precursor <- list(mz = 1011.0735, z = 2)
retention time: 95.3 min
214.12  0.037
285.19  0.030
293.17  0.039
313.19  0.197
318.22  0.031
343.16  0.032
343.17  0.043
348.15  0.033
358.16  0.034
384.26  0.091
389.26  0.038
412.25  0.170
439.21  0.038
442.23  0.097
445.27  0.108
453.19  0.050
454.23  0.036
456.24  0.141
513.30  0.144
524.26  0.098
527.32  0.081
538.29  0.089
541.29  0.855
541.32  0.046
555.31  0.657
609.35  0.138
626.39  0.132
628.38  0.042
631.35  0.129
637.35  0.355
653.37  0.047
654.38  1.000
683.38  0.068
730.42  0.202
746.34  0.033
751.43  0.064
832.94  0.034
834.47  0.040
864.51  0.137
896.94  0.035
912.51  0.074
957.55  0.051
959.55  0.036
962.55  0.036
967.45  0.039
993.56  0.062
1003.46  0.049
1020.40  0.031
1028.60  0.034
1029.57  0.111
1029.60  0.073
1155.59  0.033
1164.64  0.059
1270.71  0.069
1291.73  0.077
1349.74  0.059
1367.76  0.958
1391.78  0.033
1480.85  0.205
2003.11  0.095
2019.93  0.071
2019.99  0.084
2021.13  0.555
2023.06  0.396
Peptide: VVNVELPIEANLVWQLGK, 99%
Precursor error: -1.6 ppm
Bonds covered: 11 of 17
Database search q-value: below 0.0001
From protein: Heat shock protein 105 kDa (HSPH1, Q0IIM3)
Location: 592-609
Protein's organism: Bos taurus
Observed mass: 2020.132 Da
Identified fragments:
- b6, 654.38
- y12, 1367.76
- b5, 541.29
- p, 2021.13
- b6-NH3, 637.35
- y13, 1480.85
- y6, 730.42
- b3, 313.19
- b4, 412.25
- a5, 513.30
- internal-NVEL, 456.24
- b8, 864.51
- a6, 626.39
- y5, 631.35
- y4, 445.27
- b5-NH3, 524.26
- internal-VNVE, 442.23
- a4, 384.26
- b12, 1291.73
- y11, 1270.71
- b7, 751.43
- b9, 993.56
- y12-H2O, 1349.74
- y8, 957.55
- internal-VN, 214.12
- y9, 1028.60
- a3, 285.19

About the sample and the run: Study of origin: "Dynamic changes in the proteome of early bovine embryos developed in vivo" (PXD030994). The specimen is from Bos taurus. Protein cleavage by trypsin. Mass spectrometer used: timsTOF Pro.